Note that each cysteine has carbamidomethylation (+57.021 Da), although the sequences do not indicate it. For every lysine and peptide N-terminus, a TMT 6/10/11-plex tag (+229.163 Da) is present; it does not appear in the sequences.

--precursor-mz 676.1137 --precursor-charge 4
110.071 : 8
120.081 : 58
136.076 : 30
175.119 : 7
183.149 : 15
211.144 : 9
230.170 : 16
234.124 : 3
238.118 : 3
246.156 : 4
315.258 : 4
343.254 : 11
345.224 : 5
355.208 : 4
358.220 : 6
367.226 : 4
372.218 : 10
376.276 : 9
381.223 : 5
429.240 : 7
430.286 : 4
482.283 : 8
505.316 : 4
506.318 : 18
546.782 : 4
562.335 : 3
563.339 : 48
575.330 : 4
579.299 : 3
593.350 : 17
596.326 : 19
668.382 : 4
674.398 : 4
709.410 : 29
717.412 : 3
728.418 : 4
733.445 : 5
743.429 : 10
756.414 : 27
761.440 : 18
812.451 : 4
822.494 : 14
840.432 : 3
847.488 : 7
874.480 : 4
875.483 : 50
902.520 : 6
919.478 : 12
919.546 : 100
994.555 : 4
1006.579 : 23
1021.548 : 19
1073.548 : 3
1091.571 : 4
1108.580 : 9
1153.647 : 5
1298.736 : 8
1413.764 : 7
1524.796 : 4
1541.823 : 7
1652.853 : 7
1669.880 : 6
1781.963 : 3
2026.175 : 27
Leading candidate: SLYYYIQQDTKGDYQ(+0.98)K
Conf.: 0.95
Alternatives: none close
Formula: C116[13C]12H192N23[15N]3O37; Share of listed intensity explained: 22%; Cleavages seen: 12 of 15; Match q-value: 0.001; Precursor neutral mass: 2700.426 Da; Order taken from the database: S1-L2, T10-K11, G12-D13
What each peak is:
- 136.076: imm(Y)
- 230.170: intact tag
- 376.276: y(1)
- 430.286: b(2)
- 505.316: y(2)
- 593.350: b(3)
- 668.382: y(3)
- 728.418: a(4)
- 756.414: b(4)
- 840.432: y(5)
- 919.478: b(5)
- 1298.736: y(7)
- 1413.764: y(8)
- 1524.796: y(9)-NH3
- 1541.823: y(9)
- 1652.853: y(10)-NH3
- 1669.880: y(10)

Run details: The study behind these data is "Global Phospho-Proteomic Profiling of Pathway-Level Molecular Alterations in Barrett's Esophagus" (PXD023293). Sample source (organism): Homo sapiens. Recorded for this sample: material: esophageal biopsy; multiplexed: Barrett's esophagus, paired adjacent normal and non-Barrett's control biopsies. The sample was digested using trypsin. Instrument of acquisition: Q Exactive HF-X. The peak lists were processed by MaxQuant, which moves fragments of known charge to their 1+ m/z.